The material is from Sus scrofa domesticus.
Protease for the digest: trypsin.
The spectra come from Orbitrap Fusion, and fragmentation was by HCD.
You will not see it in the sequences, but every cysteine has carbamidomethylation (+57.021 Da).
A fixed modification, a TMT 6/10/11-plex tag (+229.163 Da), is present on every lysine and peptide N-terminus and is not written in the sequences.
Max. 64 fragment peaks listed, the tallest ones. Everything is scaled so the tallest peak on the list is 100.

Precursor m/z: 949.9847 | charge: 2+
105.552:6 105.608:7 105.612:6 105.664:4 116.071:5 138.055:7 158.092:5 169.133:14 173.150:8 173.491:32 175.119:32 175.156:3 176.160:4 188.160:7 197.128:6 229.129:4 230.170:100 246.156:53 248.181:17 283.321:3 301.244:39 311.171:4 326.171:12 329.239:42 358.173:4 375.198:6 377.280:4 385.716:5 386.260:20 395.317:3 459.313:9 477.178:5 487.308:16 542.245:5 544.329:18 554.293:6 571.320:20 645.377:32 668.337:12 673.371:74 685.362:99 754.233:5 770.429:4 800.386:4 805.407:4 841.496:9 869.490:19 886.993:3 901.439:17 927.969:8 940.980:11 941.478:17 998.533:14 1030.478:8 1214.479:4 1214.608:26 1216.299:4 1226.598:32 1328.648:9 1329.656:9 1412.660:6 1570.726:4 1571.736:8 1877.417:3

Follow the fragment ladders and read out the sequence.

In neutral form, the 2+ precursor at m/z 949.9847 has a mass of 1897.955 Da.

From a start of water plus a proton (19.018), the y ions read from the C-terminal end:
y1 175.119: +156.101 = R
y2 246.156: +71.037 = A
y3 375.198: +129.042 = E
y5 571.320: +196.122 = a gap consistent with P + V
y6 685.362: +114.042 = N
y7 800.386: +115.024 = D
y8 901.439: +101.053 = T
y9 1030.478: +129.039 = E
y11 1226.598: +196.120 = a gap consistent with P + V
y 1412.660: +186.062 = a gap consistent with W, or A + D, or E + G
y 1570.726: +158.066 = a gap consistent with A + S, or G + T
Last y ion to whole peptide (MH+): 328.24 = V with the terminal +229.16

b ladder as read from the N-terminus, with a proton (1.007) as the base:
b1 329.239: +328.232 = V with the terminal +229.16
b2 386.260: +57.021 = G
b3 487.308: +101.048 = T
b4 544.329: +57.021 = G
b5 673.371: +129.042 = E
b6 770.429: +97.058 = P
b7 869.490: +99.061 = V
b8 998.533: +129.043 = E
b10 1214.608: +216.075 = a gap consistent with D + T, or E + S
b11 1328.648: +114.040 = N

So far the sequence reads VGTGEPVETDN(196.122 Da)EAR, with masses in place of the unread parts.

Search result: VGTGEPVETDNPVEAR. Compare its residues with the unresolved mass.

196.122: PV, 196.121 by calculation
Calculated mass 1897.958 Da; observed 1897.955 Da.

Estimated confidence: 0.99
What each peak is: 158.09 y1-NH3; 169.13 int. PV-CO; 175.12 y1; 197.13 int. PV; 229.13 y2-NH3; 230.17 cleaved tag; 246.16 y2; 301.24 a1; 311.17 int. NPV; 326.17 int. EPV; 329.24 b1; 358.17 y3-NH3; 375.20 y3; 386.26 b2; 459.31 a3; 487.31 b3; 542.25 int. PVETD; 544.33 b4; 554.29 y5-NH3; 571.32 y5; 645.38 a5; 668.34 y6-NH3; 673.37 b5; 685.36 y6; 770.43 b6; 800.39 y7; 841.50 a7; 869.49 b7; 901.44 y8; 940.98 parent-H2O++; 941.48 parent-NH3++; 998.53 b8; 1030.48 y9; 1214.61 b10; 1226.60 y11; 1328.65 b11; 1329.66 b11 iso1; 1412.66 y13; 1570.73 y15